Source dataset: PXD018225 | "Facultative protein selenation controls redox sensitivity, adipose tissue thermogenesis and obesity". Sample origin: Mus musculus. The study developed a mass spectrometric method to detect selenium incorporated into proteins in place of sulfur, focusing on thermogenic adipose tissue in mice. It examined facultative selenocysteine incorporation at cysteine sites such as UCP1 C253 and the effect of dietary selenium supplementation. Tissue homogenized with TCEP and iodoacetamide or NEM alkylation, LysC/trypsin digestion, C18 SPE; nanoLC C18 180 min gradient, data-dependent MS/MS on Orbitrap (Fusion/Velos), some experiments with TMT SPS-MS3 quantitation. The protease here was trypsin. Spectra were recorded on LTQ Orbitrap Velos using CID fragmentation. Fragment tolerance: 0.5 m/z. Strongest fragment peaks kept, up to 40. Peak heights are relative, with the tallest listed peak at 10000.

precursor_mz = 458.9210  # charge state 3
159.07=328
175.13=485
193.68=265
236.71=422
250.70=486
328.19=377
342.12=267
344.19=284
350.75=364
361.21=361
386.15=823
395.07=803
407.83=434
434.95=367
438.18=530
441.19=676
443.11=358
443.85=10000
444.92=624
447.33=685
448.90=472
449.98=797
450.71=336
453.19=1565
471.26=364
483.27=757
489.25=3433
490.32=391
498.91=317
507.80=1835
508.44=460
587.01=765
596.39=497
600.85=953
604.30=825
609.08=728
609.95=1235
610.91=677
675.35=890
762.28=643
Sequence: [TMT6plex]-RNLSADQWR 99%
PTMs: a TMT 6/10/11-plex tag on the N-terminus | Elemental formula: C56[13C]4H96N19[15N]O17 | Theoretical neutral mass: 1373.7367 Da | Mass error: +3.3 ppm | Intensity explained: 71% | Bond coverage: 8 of 8 | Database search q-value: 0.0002 | Source protein: Nck-associated protein 1 (Nckap1, P28660) | Neutral mass: 1373.741 Da
Interpreted peaks:
mz,ion
443.85,b6 2+
489.25,y3
507.80,b7 2+
453.19,precursor-H2O 3+
600.85,b8 2+
675.35,y5
604.30,y4
386.15,b5 2+ or b1
483.27,b2-NH3
762.28,y6
438.18,y7 2+
596.39,b3-NH3
250.70,b2 2+
175.13,y1
490.32,y3 iso1
471.26,y3-H2O
350.75,b4 2+
361.21,y2
159.07,imm W
344.19,y2-NH3
193.68,b1 2+